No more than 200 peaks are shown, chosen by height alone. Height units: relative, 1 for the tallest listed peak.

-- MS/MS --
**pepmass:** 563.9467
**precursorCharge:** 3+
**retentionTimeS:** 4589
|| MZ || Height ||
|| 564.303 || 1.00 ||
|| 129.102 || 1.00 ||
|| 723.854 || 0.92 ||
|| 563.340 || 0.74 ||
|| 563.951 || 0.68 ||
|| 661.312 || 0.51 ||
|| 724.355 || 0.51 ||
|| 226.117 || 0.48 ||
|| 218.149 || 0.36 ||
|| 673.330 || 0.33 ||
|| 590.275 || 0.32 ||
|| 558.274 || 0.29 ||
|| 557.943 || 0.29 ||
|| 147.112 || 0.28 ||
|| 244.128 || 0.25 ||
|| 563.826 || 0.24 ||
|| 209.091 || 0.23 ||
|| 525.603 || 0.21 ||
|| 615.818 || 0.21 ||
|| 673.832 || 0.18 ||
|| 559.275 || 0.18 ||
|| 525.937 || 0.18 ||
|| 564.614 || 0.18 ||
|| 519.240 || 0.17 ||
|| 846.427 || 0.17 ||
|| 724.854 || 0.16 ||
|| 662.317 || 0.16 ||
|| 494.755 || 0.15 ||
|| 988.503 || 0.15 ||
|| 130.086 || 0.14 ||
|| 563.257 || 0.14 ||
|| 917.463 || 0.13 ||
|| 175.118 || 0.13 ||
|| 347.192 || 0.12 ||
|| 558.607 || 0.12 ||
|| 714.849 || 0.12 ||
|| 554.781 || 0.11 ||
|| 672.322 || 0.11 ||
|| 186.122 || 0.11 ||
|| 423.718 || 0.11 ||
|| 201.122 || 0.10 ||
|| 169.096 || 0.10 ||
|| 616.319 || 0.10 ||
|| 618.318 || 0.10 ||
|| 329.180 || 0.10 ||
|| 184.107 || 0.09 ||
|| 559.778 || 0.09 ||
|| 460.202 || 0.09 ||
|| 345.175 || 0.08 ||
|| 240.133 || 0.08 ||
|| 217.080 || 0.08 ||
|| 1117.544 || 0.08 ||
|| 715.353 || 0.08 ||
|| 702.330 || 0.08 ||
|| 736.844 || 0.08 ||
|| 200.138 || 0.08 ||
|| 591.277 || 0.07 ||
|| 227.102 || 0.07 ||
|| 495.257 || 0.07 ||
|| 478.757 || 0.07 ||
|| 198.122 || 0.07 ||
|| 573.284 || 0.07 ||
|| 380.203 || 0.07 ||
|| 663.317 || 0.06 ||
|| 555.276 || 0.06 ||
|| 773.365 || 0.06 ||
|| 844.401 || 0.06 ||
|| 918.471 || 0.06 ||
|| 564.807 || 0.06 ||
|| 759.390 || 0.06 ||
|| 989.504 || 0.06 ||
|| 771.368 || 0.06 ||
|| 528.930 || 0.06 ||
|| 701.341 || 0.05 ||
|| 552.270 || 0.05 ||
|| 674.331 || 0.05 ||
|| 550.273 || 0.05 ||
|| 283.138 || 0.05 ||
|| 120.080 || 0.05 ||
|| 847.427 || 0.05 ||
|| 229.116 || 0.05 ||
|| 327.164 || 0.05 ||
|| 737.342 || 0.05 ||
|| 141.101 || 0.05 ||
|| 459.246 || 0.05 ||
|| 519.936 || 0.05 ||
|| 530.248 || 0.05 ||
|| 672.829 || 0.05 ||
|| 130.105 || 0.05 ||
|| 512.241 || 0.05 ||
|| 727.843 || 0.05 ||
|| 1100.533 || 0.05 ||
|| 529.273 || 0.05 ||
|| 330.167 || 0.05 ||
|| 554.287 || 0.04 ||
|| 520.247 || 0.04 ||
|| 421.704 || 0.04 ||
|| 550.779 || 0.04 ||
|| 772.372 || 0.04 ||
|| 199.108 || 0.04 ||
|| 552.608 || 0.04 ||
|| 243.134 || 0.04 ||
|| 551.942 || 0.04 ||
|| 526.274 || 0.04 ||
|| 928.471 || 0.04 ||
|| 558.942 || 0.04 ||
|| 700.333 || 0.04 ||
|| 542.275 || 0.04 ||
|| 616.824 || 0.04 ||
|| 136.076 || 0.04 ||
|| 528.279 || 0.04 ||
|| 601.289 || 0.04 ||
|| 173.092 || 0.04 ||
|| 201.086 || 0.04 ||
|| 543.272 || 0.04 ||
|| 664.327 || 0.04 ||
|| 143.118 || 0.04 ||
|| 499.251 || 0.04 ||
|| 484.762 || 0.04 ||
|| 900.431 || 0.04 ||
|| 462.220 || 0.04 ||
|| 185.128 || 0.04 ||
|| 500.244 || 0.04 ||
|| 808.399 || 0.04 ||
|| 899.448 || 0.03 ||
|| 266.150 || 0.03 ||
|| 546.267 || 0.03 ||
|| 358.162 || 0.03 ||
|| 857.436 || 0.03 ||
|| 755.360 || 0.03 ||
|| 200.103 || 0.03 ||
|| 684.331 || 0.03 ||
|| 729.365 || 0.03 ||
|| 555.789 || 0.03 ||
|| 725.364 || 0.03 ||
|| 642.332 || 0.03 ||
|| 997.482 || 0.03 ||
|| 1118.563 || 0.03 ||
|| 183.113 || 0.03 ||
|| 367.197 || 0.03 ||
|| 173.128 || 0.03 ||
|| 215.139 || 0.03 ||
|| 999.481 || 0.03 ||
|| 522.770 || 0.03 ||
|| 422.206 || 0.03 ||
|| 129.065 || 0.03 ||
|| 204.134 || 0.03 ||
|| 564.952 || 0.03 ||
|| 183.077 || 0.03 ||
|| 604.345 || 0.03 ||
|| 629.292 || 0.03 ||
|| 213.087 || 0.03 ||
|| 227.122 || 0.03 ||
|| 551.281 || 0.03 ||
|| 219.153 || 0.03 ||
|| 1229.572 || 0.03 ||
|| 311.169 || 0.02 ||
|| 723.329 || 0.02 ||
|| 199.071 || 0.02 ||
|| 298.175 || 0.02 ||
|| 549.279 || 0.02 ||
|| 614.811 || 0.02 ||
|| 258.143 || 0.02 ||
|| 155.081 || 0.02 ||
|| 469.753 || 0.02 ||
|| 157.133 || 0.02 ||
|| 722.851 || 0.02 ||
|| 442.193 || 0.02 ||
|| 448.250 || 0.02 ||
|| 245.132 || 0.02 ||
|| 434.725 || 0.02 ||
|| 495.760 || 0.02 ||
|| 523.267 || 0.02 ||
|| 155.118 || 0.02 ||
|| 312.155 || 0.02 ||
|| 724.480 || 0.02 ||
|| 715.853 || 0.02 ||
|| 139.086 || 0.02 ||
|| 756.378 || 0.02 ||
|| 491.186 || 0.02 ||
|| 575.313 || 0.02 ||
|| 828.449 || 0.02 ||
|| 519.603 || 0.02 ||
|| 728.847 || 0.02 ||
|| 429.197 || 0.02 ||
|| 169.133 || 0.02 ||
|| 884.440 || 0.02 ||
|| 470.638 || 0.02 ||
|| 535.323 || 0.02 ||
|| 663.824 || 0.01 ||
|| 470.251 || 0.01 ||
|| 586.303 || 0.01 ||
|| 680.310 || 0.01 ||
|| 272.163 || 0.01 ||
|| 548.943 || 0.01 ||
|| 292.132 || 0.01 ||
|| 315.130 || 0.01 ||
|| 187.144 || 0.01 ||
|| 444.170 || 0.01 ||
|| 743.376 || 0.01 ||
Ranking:
#1 DKTDIEAAK(cam)AAGDEAK (90%)
Chemical formula: C69H116N20O29; Precursor error: -2.0 ppm; Share of listed intensity explained: 61%; Backbone bonds with an ion: 15 of 15; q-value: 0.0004; Precursor neutral mass: 1688.818 Da; Residues whose order the peaks leave open: none
Annotated peaks:
129.065  int(AG)
129.102  y1-H2O
130.086  y1-NH3
130.105  y1-H2O isotope
147.112  y1
173.092  b3^2
183.077  int(EA-H2O)
199.071  int(TD-H2O)
200.103  int(AAG)
200.138  y2-H2O
201.086  int(EA)
201.122  y2-NH3
215.139  int(IE-CO)
217.080  int(TD)
218.149  y2
219.153  y2 isotope
226.117  b2-H2O
227.102  b2-NH3
227.122  b2-H2O isotope
229.116  int(DI)
243.134  int(IE)
244.128  b2
245.132  b2 isotope
315.130  int(AAGD)
327.164  b3-H2O
329.180  y3-H2O
330.167  y3-NH3
345.175  b3
347.192  y3
358.162  int(DIE)
423.718  y8^2
429.197  int(DIEA)
442.193  b4-H2O
460.202  b4
462.220  y4
494.755  y10^2
495.257  y10^2 isotope
495.760  y10^2 2nd isotope
519.240  y5
520.247  y5 isotope
525.603  y15^3
525.937  y15^3 isotope
526.274  y15^3 2nd isotope
550.273  y11-H2O^2
550.779  y11-H2O^2 isotope
551.281  y11-H2O^2 2nd isotope
555.276  b5-H2O
557.943  parent-H2O^3
558.274  parent-H2O^3 isotope
558.607  parent-H2O^3 2nd isotope
558.942  parent-H2O^3 3rd isotope
573.284  b5
586.303  b11^2
590.275  y6
591.277  y6 isotope
614.811  b12^2
615.818  y12^2
616.319  y12^2 isotope
616.824  y12^2 2nd isotope
661.312  y7
662.317  y7 isotope
663.317  y7 2nd isotope
664.327  y7 3rd isotope
672.322  b13^2
672.829  b13^2 isotope
673.330  y13^2
673.832  y13^2 isotope
674.331  a6
702.330  b6
714.849  y14-H2O^2
715.353  y14-H2O^2 isotope
715.853  y14-H2O^2 2nd isotope
723.854  y14^2
724.355  y14^2 isotope
724.854  y14^2 2nd isotope
727.843  b14-H2O^2
736.844  b14^2
737.342  b14^2 isotope
755.360  b7-H2O
773.365  b7
844.401  b8
846.427  y8
847.427  y8 isotope
899.448  y9-H2O
900.431  y9-NH3
917.463  y9
918.471  y9 isotope
988.503  y10
989.504  y10 isotope
1117.544  y11

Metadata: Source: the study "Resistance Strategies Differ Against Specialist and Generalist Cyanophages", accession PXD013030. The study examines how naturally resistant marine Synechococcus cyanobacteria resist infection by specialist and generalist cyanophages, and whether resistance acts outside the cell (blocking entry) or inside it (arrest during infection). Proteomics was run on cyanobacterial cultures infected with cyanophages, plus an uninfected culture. Sample details: organism: Synechococcus; treatment: cyanophage infection. Proteins were cut into peptides with trypsin. Mass spectrometer: Q Exactive. Fragmentation method: HCD.